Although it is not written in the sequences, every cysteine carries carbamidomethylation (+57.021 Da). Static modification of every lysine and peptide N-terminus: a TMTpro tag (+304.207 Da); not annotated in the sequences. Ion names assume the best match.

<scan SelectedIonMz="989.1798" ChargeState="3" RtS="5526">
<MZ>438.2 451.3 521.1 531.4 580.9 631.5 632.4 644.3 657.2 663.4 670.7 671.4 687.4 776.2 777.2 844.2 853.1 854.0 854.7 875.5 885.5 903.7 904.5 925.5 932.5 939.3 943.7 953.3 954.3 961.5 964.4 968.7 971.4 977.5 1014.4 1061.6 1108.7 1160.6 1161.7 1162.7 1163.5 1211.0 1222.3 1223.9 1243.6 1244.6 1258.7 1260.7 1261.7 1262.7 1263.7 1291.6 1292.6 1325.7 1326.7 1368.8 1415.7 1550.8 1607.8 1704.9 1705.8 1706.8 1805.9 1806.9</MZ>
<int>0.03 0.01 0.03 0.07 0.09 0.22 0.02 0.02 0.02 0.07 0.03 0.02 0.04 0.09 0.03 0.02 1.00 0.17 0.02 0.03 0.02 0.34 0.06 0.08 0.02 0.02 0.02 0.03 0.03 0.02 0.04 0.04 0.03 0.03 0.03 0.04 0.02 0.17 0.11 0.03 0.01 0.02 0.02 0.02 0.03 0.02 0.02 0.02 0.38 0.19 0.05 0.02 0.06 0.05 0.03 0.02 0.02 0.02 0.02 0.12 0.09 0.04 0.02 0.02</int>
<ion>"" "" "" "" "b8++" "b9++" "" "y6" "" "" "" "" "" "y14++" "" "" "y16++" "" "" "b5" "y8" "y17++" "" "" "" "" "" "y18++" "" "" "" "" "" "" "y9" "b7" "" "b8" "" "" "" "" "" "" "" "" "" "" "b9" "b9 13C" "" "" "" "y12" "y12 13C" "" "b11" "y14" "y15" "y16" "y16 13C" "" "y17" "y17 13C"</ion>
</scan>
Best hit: GWDLVDAVTPGPQPTLEQLEEGGPR (confidence 0.99)
Modifications: only the fixed ones
Monoisotopic mass: 2964.5154 Da
Explained intensity: 68%
Backbone bonds with an ion: 10 of 24
Protein: Inverted formin-2 (INF2, Q27J81)
Protein positions: 1046-1070
Organism: Homo sapiens
Measured neutral mass: 2964.518 Da
Order taken from the database: G1-V5, D6-A7, P12-Q13, P14-L16, Q18-L19, E20-R25

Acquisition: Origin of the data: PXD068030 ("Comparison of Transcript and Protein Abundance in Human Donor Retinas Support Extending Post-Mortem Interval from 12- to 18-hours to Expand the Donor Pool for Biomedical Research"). Species sampled: Homo sapiens. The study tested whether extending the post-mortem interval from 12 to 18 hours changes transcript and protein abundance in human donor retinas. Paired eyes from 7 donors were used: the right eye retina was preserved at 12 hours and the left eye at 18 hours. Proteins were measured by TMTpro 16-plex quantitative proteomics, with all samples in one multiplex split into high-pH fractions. Recorded for this sample: material: retina (macular punch inferior to fovea); mixed in multiplex: post-mortem interval 12 h and 18 h, 7 donors; fraction: high pH fraction 22% acetonitrile. Cleavage enzyme: trypsin. MS2 spectra: CID, acquired on Orbitrap Eclipse. MS2 resolution: low (0.5 m/z tolerance).